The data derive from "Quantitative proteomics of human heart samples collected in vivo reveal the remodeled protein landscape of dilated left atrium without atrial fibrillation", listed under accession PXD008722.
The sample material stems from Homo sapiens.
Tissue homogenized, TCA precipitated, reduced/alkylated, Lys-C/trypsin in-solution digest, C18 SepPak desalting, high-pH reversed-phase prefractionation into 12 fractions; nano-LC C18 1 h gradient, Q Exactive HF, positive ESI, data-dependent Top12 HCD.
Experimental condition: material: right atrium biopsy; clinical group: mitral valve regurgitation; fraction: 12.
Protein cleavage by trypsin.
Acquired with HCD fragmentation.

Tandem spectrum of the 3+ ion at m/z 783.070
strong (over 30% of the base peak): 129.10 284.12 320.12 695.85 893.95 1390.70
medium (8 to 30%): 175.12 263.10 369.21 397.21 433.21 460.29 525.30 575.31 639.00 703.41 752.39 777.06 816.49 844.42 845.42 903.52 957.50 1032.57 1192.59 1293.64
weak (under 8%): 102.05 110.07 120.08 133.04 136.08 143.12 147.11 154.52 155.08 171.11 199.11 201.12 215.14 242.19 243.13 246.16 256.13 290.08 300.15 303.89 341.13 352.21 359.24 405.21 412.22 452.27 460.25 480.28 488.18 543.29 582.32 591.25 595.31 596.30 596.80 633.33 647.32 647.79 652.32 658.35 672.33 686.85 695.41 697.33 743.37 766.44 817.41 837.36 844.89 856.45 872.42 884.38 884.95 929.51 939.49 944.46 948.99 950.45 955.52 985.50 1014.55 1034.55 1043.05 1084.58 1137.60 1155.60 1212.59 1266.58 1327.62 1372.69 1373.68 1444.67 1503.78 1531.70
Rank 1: (+27.99)-YAGLKPGELPTC(+57.02)ESLKDTIAR, 90%
Modifications: formylation on the N-terminus and carbamidomethylation on C12
Share of listed intensity explained: 79%
Cleavages seen: 18 of 20
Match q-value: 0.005
Source protein: Phosphoglycerate mutase 2 (PGAM2, P15259)
Protein's organism: Homo sapiens
Precursor neutral mass: 2346.188 Da
Order not fixed by the main ion series: Y1-A2, G7-E8
Fragment assignments: E immonium (102.05), C(cam) immonium (133.04), Y immonium (136.08), internal GL-CO (143.12), internal PG (155.08), internal GL (171.11), y1 (175.12), internal PT (199.11), internal SL (201.12), internal TI (215.14), internal LK (242.19), internal EL (243.13), y2 (246.16), b2 (263.10), internal PGE (284.12), internal C(+57.02)E (290.08), internal GEL (300.15), b3 (320.12), y6^2+ (352.21), y3 (359.24), internal PGEL (397.21), a4 (405.21), internal KPGE (412.22), b4 (433.21), y8^2+ (452.27), y4 (460.29), internal PTC(+57.02)E (488.18), b5-H2O (543.29), y5 (575.31), internal PGELPT (595.31), y10^2+ (596.80), y11^2+ (647.32), b6 (658.35), y12-H2O^2+ (686.85), y12^2+ (695.85), y6 (703.41), y13^2+ (752.39), prec-H2O^3+ (777.06), y7 (816.49), b8 (844.42), y15^2+ (845.42), y16-H2O^2+ (884.95), y16^2+ (893.95), y8 (903.52), a9 (929.51), b9-H2O (939.49), b17^2+ (944.46), y17-H2O^2+ (948.99), b9 (957.50), y9 (1032.57), y19^2+ (1043.05), b11-H2O (1137.60), b11 (1155.60), y10 (1192.59), y11 (1293.64), y12-H2O (1372.69), y12-H2O iso1 (1373.68), y12 (1390.70), b13 (1444.67), y13 (1503.78), b14 (1531.70)